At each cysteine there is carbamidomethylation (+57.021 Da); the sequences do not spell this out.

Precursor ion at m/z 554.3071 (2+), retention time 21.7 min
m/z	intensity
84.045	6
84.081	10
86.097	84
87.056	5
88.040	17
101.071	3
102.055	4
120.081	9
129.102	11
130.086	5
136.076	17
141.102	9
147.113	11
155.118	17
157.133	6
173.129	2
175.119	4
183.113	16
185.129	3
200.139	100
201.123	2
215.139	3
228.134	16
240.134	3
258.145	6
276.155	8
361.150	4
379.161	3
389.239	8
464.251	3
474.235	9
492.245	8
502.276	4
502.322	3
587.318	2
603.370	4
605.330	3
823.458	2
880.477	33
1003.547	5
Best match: NIGGYTLIEK (firm)
Modifications: none
Molecular formula: C50H82N12O16
Intensity explained: 72%
Bond coverage: 7 of 9
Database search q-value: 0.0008
Species: Acetivibrio thermocellus
Precursor neutral mass: 1106.600 Da
Residues whose order the peaks leave open: N1-I2, G4-Y5
Labelled peaks: {"84.05": "immonium E-H2O", "84.08": "immonium K-NH3", "86.10": "immonium L/I", "87.06": "a1", "102.06": "immonium E", "129.10": "y1-H2O", "130.09": "y1-NH3", "136.08": "immonium Y", "147.11": "y1", "200.14": "a2", "215.14": "int(TL)", "228.13": "b2", "258.15": "y2-H2O", "276.16": "y2", "379.16": "int(GGYT)", "389.24": "y3", "502.32": "y4", "603.37": "y5", "823.46": "y7", "880.48": "y8"}

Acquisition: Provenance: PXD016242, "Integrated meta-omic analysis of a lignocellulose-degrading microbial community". Sample conditions: organism: SEM1b microbial consortium (Ruminiclostridium thermocellum, Coprothermobacter proteolyticus, Methanothermobacter thermautotrophicus and others); material: cells from culture; medium: spruce cellulose medium; time: 13 h. Protease: trypsin. Precursors were fragmented using HCD; instrument: Q Exactive.